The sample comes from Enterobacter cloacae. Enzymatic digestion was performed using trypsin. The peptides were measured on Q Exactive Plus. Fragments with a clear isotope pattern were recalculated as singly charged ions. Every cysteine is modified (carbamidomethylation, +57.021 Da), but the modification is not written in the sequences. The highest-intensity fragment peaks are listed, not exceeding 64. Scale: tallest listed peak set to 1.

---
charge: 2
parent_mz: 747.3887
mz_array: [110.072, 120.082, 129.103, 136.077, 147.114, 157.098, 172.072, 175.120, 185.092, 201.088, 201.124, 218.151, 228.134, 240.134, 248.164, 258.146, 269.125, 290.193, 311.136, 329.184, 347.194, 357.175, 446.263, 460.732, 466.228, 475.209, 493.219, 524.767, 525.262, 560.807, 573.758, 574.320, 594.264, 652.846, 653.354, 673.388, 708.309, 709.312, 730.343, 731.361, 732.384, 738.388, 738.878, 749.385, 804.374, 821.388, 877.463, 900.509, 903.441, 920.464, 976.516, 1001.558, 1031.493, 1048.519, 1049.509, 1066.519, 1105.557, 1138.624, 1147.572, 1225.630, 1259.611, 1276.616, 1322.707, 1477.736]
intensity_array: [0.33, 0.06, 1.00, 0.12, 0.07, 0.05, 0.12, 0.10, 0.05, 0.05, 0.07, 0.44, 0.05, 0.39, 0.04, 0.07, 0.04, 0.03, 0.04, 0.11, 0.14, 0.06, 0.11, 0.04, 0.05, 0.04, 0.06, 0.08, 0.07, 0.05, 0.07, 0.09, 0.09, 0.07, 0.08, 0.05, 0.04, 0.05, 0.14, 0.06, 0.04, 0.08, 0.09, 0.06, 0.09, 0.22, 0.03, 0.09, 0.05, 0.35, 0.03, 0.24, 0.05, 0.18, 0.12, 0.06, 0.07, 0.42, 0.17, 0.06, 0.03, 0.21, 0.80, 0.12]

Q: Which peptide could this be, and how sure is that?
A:
#1 GNPSHTNLVQVEKA	almost certain

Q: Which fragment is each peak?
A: 110.07 = immonium H; 157.10 = int. PS-CO; 172.07 = b2; 185.09 = int. PS; 201.12 = y2-NH3; 218.15 = y2; 228.13 = int. NL; 240.13 = int. EK-H2O; 258.15 = int. EK; 269.13 = b3; 329.18 = y3-H2O; 347.19 = y3; 357.18 = int. QVE; 446.26 = y4; 460.73 = b9 2+; 475.21 = b5-H2O; 493.22 = b5; 524.77 = b10 2+; 560.81 = y10-H2O 2+; 574.32 = y5; 594.26 = b6; 652.85 = y12-H2O 2+; 653.35 = y12-NH3 2+; 673.39 = y6; 708.31 = b7; 738.39 = parent-H2O 2+; 738.88 = parent-NH3 2+; 804.37 = b8-NH3; 821.39 = b8; 900.51 = y8; 903.44 = b9-NH3; 920.46 = b9; 1001.56 = y9; 1031.49 = b10-NH3; 1048.52 = b10; 1138.62 = y10; 1147.57 = b11; 1259.61 = b12-NH3; 1276.62 = b12; 1322.71 = y12

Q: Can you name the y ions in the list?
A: y2, y3, y4, y5, y6, y8, y9, y10 and y12.